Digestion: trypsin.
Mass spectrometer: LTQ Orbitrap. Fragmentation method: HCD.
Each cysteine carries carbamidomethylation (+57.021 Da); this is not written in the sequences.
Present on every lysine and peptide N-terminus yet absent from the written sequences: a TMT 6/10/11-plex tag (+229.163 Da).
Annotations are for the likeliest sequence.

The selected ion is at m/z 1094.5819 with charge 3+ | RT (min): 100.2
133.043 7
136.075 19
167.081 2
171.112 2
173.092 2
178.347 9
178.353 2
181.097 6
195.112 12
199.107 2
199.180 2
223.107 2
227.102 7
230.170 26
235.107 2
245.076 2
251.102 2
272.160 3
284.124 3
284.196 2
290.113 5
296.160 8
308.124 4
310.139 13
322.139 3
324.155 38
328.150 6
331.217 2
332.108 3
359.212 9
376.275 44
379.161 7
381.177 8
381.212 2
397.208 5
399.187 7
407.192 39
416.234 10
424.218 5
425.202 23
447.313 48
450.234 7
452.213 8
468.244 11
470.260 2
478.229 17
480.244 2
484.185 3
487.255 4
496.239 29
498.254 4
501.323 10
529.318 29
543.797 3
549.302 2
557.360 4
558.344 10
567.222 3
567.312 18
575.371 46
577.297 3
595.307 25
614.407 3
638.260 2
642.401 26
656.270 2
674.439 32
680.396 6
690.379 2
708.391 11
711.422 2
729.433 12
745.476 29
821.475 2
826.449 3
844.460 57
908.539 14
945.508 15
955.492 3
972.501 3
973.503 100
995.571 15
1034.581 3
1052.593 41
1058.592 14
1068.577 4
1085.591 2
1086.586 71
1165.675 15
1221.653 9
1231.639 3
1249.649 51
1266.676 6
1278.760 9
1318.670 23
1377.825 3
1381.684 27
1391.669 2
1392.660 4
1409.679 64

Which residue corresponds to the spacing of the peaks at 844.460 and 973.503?
The spacing comes out at 129.043. That corresponds to glutamate (E), residue mass 129.043.

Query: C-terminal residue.
Lysine (K).

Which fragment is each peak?
973.503 b7, 1086.586 b8, 1409.679 b10, 844.460 b6, 1249.649 b9, 447.313 y2, 575.371 y3, 376.275 y1, 1052.593 y8, 324.155 int PPE, 674.439 y4, 745.476 y5, 529.318 b3, 496.239 int PPETA, 1381.684 a10, 642.401 b4, 230.170 intact tag, 595.307 int PPETAV, 425.202 int PPET, 136.075 imm Y, 1165.675 y9, 995.571 y7, 945.508 a7, 1058.592 a8, 908.539 y6, 310.139 int PET-H2O, 195.112 int PP, 729.433 b5, 416.234 b2, 558.344 y3-NH3, 501.323 a3, 1221.653 a9, 1278.760 y10, 359.212 b1, 227.102 int PE, 399.187 int PETA, 379.161 int GSYA, 133.043 imm C(cam), 328.150 int PET, 290.113 int GSY-H2O, 498.254 int PETAV, 308.124 int GSY, 1068.577 b8-H2O, 557.360 y3-H2O, 1034.581 y8-H2O, 322.139 int SYA, 1377.825 y11, 332.108 int SDE, 955.492 b7-H2O, 272.160 int TAV, 1231.639 b9-H2O, 484.185 int CPPE, 826.449 b6-H2O, 614.407 a4, 171.112 int GI, 235.107 int YA, 251.102 int SY, 199.107 int PE-CO, 1391.669 b10-H2O, 173.092 int TA, 284.196 int GIL, 331.217 a1, 711.422 b5-H2O, 245.076 int DE, 223.107 int SY-CO

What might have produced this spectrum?
EGILSDEIYCPPETAVLLGSYAVQAK
Match confidence: 99%

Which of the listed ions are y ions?
y1, y2, y3, y4, y5, y6, y7, y8, y9, y10 and y11.

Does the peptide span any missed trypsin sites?
None present.

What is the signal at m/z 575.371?
m/z 575.371 = y3; the last 3 residues (QAK), charge 1+.

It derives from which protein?
Ezrin (EZR, P15311, Homo sapiens), residues 108 to 133.